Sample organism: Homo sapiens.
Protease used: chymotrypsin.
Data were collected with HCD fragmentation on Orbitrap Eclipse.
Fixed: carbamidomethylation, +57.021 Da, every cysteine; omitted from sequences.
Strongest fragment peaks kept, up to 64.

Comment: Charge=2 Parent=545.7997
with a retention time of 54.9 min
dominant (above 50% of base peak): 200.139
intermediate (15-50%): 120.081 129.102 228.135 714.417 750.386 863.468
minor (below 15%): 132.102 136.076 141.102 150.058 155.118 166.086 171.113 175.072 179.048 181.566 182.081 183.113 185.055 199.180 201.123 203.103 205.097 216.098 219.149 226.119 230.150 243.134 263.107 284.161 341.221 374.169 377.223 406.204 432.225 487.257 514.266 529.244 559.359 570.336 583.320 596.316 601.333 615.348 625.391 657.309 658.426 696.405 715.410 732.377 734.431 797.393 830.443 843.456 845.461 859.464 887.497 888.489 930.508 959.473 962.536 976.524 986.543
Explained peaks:
y1	150.058
y3	377.223
y7	750.386
y8	863.468
b2	228.135
b3	341.221
y7-H2O	732.377
y8-H2O	845.461
b6-NH3	596.316
a2	200.139
int GTNT	374.169
Rank 1: NILGTNTKVM
Match probability: 0.75